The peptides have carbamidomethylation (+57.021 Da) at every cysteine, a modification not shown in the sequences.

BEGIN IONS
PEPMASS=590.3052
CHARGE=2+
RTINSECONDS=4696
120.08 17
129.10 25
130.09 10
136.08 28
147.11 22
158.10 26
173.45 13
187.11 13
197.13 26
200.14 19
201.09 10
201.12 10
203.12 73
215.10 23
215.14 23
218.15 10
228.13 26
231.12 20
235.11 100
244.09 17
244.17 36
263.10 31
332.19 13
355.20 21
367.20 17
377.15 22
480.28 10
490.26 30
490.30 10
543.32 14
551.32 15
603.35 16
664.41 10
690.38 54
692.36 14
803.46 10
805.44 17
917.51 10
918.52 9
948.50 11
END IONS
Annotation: {"y1": 147.11, "y2": 218.15, "y3": 332.19, "y5": 490.26, "y6": 603.35, "y7": 690.38, "y8": 803.46, "y9": 917.51, "b2": 263.10, "b3": 377.15, "y1-18": 129.10, "y1-17": 130.09, "y2-18": 200.14, "y2-17": 201.12, "a2": 235.11, "int(NI)": 228.13, "Imm-F": 120.08}
Best hit: DFNISLGTNAK
Chance of being right: 0.99
Formula: C51H82N14O18
Precursor mass error: +2.3 ppm
Bonds covered: 8 of 10
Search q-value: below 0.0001
Stretches of unproven order: D1-F2, G7-T8
Probable second peptide in the scan: VDAEVIAIGYK, charge 2, m/z 589.33; its peaks: b2 215.10, y3 367.20, y4 480.28, y5 551.32, y6 664.41

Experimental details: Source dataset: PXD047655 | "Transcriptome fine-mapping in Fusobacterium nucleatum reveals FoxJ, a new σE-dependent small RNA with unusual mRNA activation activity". Source organism: Fusobacterium nucleatum subsp. nucleatum ATCC 23726. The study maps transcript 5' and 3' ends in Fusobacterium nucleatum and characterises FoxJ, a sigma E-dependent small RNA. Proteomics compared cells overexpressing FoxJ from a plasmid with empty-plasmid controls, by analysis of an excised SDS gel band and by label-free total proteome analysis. Proteolytic enzyme: trypsin. The fragmentation method was HCD, and the measurements were made on Orbitrap Fusion.